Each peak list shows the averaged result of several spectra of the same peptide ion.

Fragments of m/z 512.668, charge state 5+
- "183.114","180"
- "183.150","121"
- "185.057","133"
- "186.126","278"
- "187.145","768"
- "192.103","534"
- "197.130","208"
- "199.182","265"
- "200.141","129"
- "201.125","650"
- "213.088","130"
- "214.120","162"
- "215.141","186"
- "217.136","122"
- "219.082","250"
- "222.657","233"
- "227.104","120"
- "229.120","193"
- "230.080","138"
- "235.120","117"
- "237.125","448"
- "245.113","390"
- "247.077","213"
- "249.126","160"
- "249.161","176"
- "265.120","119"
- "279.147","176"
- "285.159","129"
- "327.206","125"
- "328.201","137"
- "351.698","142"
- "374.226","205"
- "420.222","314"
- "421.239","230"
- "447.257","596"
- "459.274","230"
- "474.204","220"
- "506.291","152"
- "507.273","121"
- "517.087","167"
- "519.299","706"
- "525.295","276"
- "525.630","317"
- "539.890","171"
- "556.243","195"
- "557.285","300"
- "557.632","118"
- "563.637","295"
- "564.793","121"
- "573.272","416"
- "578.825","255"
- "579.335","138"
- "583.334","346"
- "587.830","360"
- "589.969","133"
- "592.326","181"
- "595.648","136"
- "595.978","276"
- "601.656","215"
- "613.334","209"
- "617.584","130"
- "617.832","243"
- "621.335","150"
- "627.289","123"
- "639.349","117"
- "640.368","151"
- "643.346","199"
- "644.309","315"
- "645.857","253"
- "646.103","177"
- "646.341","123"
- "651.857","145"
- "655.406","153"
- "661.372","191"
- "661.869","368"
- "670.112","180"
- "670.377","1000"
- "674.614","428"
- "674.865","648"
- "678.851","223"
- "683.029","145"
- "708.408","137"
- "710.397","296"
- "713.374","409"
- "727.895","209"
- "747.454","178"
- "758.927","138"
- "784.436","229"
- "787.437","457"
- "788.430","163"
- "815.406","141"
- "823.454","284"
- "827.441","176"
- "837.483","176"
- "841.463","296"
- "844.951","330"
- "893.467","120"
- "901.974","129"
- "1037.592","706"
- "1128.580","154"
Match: N(+0.98)MINVALNN(+0.98)GTLQHPVKGVHTGSR
Match confidence: 0.80
Other contenders: NMIN(+0.98)VALNN(+0.98)GTLQHPVKGVHTGSR 0.15
The peaks do not settle the modification site.
Protein match: Small ribosomal subunit protein uS5 (rpsE, P0A7W1)
Assigned peaks under the best match: 219.082 -> a2+, 247.077 -> b2+, 279.147 -> y5++, 285.159 -> internal NVA, 327.206 -> internal INV, 420.222 -> y4+, 421.239 -> y8++, 474.204 -> b4+, 506.291 -> y14+++, 519.299 -> y10++, 525.295 -> y15+++, 525.630 -> y15+++ iso1, 556.243 -> b5-NH3+, 557.285 -> y5+, 563.637 -> y16+++, 573.272 -> b5+, 578.825 -> y11-H2O++, 579.335 -> y11-H2O++ iso1, 587.830 -> y11++, 601.656 -> y17+++, 627.289 -> b6-NH3+, 639.349 -> y18+++, 643.346 -> y12-NH3++, 644.309 -> b6+, 651.857 -> y12++, 708.408 -> y13++, 713.374 -> y7+, 758.927 -> y14++, 787.437 -> y15++, 823.454 -> y8-H2O+, 841.463 -> y8+, 844.951 -> y16++, 893.467 -> y17-NH3++, 901.974 -> y17++, 1037.592 -> y10+

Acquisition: The sample originates from Escherichia coli. The experiment used HCD for fragmentation.